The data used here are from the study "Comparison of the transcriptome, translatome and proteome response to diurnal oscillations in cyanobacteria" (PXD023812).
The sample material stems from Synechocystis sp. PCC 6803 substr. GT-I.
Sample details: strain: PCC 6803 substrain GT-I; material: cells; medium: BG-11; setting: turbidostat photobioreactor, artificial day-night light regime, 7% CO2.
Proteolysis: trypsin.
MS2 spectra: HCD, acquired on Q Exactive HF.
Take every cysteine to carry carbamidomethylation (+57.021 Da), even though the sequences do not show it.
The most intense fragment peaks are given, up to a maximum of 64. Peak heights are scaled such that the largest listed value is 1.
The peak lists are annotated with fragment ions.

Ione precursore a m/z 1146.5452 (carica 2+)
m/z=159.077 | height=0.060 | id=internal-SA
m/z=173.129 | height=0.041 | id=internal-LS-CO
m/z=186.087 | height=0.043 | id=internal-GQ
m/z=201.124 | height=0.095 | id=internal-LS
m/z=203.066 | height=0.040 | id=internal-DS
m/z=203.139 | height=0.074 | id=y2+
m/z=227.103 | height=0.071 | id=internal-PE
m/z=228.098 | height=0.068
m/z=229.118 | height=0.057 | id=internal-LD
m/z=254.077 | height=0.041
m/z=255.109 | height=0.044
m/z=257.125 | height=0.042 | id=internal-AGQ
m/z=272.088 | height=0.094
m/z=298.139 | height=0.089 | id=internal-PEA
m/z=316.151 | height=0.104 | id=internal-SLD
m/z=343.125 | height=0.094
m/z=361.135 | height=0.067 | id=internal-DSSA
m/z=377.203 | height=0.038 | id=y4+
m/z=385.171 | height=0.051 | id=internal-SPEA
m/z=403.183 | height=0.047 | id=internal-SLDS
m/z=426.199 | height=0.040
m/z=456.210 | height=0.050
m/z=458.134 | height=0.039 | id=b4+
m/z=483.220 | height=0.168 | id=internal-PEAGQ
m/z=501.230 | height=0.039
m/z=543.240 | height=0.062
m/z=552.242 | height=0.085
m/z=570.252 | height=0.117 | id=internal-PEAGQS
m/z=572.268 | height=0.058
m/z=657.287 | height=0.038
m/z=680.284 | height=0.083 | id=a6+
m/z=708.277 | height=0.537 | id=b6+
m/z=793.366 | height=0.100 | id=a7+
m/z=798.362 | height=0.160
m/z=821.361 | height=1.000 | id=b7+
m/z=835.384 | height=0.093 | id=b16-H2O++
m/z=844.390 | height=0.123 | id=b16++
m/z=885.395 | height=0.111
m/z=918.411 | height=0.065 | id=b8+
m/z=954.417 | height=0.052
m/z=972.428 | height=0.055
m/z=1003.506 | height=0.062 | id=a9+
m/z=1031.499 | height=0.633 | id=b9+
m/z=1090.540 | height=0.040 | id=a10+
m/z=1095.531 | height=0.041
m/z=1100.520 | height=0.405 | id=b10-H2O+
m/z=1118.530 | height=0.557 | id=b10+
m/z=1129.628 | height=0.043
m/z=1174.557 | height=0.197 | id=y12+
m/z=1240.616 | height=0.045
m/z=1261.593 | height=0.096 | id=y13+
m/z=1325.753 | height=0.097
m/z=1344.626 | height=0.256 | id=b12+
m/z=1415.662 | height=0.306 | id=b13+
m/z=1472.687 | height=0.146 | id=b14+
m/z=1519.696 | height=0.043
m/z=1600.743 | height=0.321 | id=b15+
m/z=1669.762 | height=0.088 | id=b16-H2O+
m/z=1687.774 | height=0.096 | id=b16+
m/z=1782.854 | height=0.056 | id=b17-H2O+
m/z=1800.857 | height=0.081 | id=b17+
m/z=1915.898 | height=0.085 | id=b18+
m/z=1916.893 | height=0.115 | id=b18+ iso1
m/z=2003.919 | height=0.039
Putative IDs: {"[-17.0265]-QECGLHLPLSPEAGQSLDSSAL": "firm, 99%"}
Chemical formula: C97H154N26O36S | Theoretical neutral mass: 2291.0740 Da | Precursor mass error: +0.8 ppm | Bonds covered: 14 of 21 | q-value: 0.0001 | Precursor neutral mass: 2291.076 Da